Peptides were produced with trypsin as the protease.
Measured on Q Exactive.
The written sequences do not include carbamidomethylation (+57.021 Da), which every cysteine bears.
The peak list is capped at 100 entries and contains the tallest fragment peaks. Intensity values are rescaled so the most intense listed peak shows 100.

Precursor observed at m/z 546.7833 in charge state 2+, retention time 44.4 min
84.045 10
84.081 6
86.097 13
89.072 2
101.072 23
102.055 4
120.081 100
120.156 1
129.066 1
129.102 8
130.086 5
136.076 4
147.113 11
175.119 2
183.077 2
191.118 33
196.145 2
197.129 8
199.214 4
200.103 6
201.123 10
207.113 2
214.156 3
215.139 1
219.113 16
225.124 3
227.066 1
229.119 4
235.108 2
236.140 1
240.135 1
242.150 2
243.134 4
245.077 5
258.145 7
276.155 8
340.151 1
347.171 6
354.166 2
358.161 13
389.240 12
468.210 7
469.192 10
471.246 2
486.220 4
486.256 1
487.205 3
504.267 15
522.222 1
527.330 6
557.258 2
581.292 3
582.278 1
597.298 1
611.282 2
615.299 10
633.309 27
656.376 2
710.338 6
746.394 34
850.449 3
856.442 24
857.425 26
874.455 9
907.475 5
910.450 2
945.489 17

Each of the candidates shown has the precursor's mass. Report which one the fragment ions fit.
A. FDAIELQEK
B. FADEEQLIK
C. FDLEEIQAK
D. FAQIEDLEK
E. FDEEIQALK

FAQIEDLEK, candidate D. Matched b and y ions by option: 3 for A, 4 for B, 2 for C, 10 for D and 2 for E.

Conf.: confident, 99%
Ion assignments:
147.113: y1
276.155: y2
389.240: y3
504.267: y4
633.309: y5
746.394: y6
874.455: y7
945.489: y8
219.113: b2
347.171: b3
129.102: y1-H2O
130.086: y1-NH3
258.145: y2-H2O
486.256: y4-H2O
615.299: y5-H2O
856.442: y7-H2O
857.425: y7-NH3
191.118: a2
200.103: internal AQ
201.123: internal DL-CO
214.156: internal QI-CO
215.139: internal IE-CO
225.124: internal IE-H2O
227.066: internal ED-H2O
229.119: internal DL
242.150: internal QI
243.134: internal IE
245.077: internal ED
340.151: internal IED-H2O
358.161: internal IED
471.246: internal IEDL
486.220: internal QIED
487.205: internal EDLE
84.045: imm E-H2O
84.081: imm K-NH3
86.097: imm L/I
101.072: imm Q
102.055: imm E
120.081: imm F